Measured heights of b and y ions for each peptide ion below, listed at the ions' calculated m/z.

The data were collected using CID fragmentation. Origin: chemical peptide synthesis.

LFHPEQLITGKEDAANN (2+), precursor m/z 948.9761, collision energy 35
- 318.14;1 [y3]
- 389.18;4 [y4]
- 398.22;64 [b3]
- 495.27;1 [b4]
- 504.20;2 [y5]
- 573.29;1 [y11 2+]
- 624.31;12 [b5]
- 633.25;5 [y6]
- 697.38;6 [b12 2+]
- 701.84;2 [y13 2+]
- 750.37;14 [y14 2+]
- 752.37;23 [b6]
- 754.89;16 [b13 2+]
- 761.34;9 [y7]
- 790.41;22 [b14 2+]
- 818.36;85 [y8]
- 825.93;52 [b15 2+]
- 865.46;56 [b7]
- 882.95;91 [b16 2+]
- 892.43;12 [y16 2+]
- 919.41;50 [y9]
- 978.54;85 [b8]
- 1032.50;29 [y10]
- 1079.59;28 [b9]
- 1136.61;13 [b10]
- 1145.58;11 [y11]
- 1264.70;17 [b11]
- 1273.64;7 [y12]
- 1393.75;7 [b12]
- 1402.68;8 [y13]
- 1499.73;100 [y14]
- 1508.77;17 [b13]
- 1579.81;8 [b14]
- 1636.79;1 [y15]
- 1650.85;8 [b15]

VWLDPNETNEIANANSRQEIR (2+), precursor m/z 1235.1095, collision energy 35
- 636.34;2 [y11 2+]
- 700.87;11 [y12 2+]
- 701.41;3 [y5]
- 808.41;2 [y14 2+]
- 955.45;1 [b8]
- 978.48;100 [y17 2+]
- 1382.66;1 [b12]
- 1400.72;4 [y12]

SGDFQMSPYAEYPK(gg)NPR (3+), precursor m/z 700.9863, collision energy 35
- 260.09;23 [b3]
- 272.17;8 [y2]
- 314.68;4 [y4 2+]
- 363.21;46 [y5 2+]
- 386.21;10 [y3]
- 407.16;16 [b4]
- 444.74;47 [y6 2+]
- 509.26;8 [y7 2+]
- 535.21;28 [b5]
- 544.78;16 [y8 2+]
- 626.31;15 [y9 2+]
- 628.35;8 [y4]
- 666.26;41 [b6]
- 674.84;62 [y10 2+]
- 718.35;74 [y11 2+]
- 725.41;63 [y5]
- 753.29;15 [b7]
- 783.87;100 [y12 2+]
- 847.90;82 [y13 2+]
- 850.34;3 [b8]
- 858.37;6 [b14 2+]
- 888.47;20 [y6]
- 915.39;6 [b15 2+]
- 921.44;21 [y14 2+]
- 963.92;4 [b16 2+]
- 978.95;15 [y15 2+]
- 1007.46;2 [y16 2+]
- 1013.40;3 [b9]
- 1017.51;8 [y7]
- 1084.44;3 [b10]
- 1088.55;6 [y8]
- 1213.48;19 [b11]
- 1376.55;8 [b12]

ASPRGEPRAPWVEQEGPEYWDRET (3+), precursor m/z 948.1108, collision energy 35
- 405.21;12 [y3]
- 412.23;3 [b4]
- 426.23;4 [b8 2+]
- 461.75;1 [b9 2+]
- 469.25;2 [b5]
- 520.24;2 [y4]
- 598.29;29 [b6]
- 603.31;2 [b11 2+]
- 652.85;2 [b12 2+]
- 706.32;3 [y5]
- 717.37;17 [b13 2+]
- 769.82;1 [y12 2+]
- 781.40;5 [b14 2+]
- 845.92;15 [b15 2+]
- 851.45;3 [b8]
- 869.38;11 [y6]
- 874.43;5 [b16 2+]
- 912.40;1 [y14 2+]
- 922.49;2 [b9]
- 922.96;2 [b17 2+]
- 987.48;21 [b18 2+]
- 1069.01;7 [b19 2+]
- 1095.47;6 [y8]
- 1123.02;100 [y18 2+]
- 1152.50;21 [y9]
- 1162.05;3 [b20 2+]
- 1205.62;2 [b11]
- 1216.05;9 [y20 2+]
- 1219.56;47 [b21 2+]
- 1281.54;3 [y10]
- 1409.60;5 [y11]
- 1538.64;3 [y12]

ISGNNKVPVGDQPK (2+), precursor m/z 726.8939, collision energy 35
- 244.17;6 [y2]
- 372.22;7 [y3]
- 484.28;2 [y9 2+]
- 486.23;3 [b5]
- 487.25;2 [y4]
- 544.27;11 [y5]
- 598.33;3 [y11 2+]
- 605.31;4 [b12 2+]
- 614.33;10 [b6]
- 626.84;11 [y12 2+]
- 643.34;2 [y6]
- 653.84;3 [b13 2+]
- 670.35;15 [y13 2+]
- 713.39;44 [b7]
- 740.39;100 [y7]
- 839.46;32 [y8]
- 909.52;5 [b9]
- 967.56;8 [y9]
- 1081.60;18 [y10]
- 1209.62;12 [b12]

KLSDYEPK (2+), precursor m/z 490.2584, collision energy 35
- 147.11;2 [y1]
- 242.19;7 [b2]
- 244.17;90 [y2]
- 329.22;3 [b3]
- 373.21;3 [y3]
- 417.21;5 [b7 2+]
- 426.21;5 [y7 2+]
- 444.25;50 [b4]
- 536.27;63 [y4]
- 607.31;3 [b5]
- 651.30;6 [y5]
- 736.35;100 [b6]
- 738.33;81 [y6]
- 833.40;5 [b7]
- 851.41;75 [y7]

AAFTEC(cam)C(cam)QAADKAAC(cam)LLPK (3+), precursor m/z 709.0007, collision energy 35
- 244.17;5 [y2]
- 290.15;5 [b3]
- 357.25;2 [y3]
- 391.20;5 [b4]
- 450.77;6 [y8 2+]
- 508.28;8 [y9 2+]
- 520.24;6 [b5]
- 543.80;9 [y10 2+]
- 579.32;6 [y11 2+]
- 630.36;6 [y5]
- 643.35;5 [y12 2+]
- 677.28;8 [b12 2+]
- 680.27;12 [b6]
- 701.40;8 [y6]
- 723.37;11 [y13 2+]
- 772.44;9 [y7]
- 803.38;57 [y14 2+]
- 828.33;3 [b15 2+]
- 840.30;2 [b7]
- 867.90;66 [y15 2+]
- 884.88;3 [b16 2+]
- 900.53;3 [y8]
- 918.43;100 [y16 2+]
- 941.42;9 [b17 2+]
- 968.36;3 [b8]
- 989.94;2 [b18 2+]
- 991.96;43 [y17 2+]
- 1015.56;2 [y9]
- 1027.48;2 [y18 2+]
- 1039.40;3 [b9]
- 1110.43;2 [b10]

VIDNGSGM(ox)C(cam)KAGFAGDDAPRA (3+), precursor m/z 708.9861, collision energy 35
- 213.16;2 [b2]
- 328.19;3 [b3]
- 343.21;5 [y3]
- 386.68;2 [y8 2+]
- 414.25;10 [y4]
- 442.23;1 [b4]
- 460.22;3 [y9 2+]
- 499.25;1 [b5]
- 524.25;1 [y11 2+]
- 529.27;9 [y5]
- 575.26;3 [b11 2+]
- 586.28;2 [b6]
- 588.29;3 [y12 2+]
- 603.77;2 [b12 2+]
- 644.30;7 [y6]
- 668.31;10 [y13 2+]
- 677.30;7 [b13 2+]
- 701.32;19 [y7]
- 741.33;2 [b15 2+]
- 741.83;3 [y14 2+]
- 770.34;12 [y15 2+]
- 772.36;22 [y8]
- 790.34;2 [b8]
- 798.84;5 [b16 2+]
- 813.85;9 [y16 2+]
- 842.36;17 [y17 2+]
- 856.36;7 [b17 2+]
- 891.87;3 [b18 2+]
- 899.39;19 [y18 2+]
- 919.43;4 [y9]
- 950.37;2 [b9]
- 956.90;100 [y19 2+]
- 976.45;7 [y10]
- 1013.44;1 [y20 2+]
- 1018.45;3 [b20 2+]
- 1047.49;2 [y11]